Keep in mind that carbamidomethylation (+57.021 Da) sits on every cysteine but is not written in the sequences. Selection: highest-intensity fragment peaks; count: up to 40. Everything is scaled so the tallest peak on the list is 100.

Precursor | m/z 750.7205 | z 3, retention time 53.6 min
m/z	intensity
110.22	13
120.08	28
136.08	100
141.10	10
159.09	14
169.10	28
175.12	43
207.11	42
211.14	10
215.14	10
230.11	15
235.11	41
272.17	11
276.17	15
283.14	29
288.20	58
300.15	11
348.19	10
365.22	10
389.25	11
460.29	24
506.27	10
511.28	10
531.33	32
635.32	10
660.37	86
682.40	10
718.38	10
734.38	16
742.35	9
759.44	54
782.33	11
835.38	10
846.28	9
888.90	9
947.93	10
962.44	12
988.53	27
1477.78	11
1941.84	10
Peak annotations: 175.12 y1 +R | 276.17 y2 +T | 389.25 y3 +I | 460.29 y4 +A | 531.33 y5 +A | 660.37 y6 +E | 759.44 y7 +V | 988.53 y9 +TQ | 782.33 b7 | 283.14 a2 | 141.10 int. PA-CO | 169.10 int. PA | 211.14 int. LP | 215.14 int. LT | 230.11 int. TQ | 300.15 int. VEA | 120.08 F immonium | 136.08 Y immonium
Assignment: FYGEDGLPTPALTQVEAAITR as its M+1 isotope
Estimated confidence: probable, 90%
Backbone bonds with an ion: 9 of 20 | Protein: Neuferricin (CYB5D2, Q8WUJ1) | Species: Homo sapiens | Measured neutral mass: 2249.140 Da (M+1 peak) | Order not fixed by the main ion series: F1-L7, P8-L12, T13-Q14

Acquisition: The biological source of the sample is Homo sapiens. Digestion was done with trypsin. Fragmentation was carried out by HCD.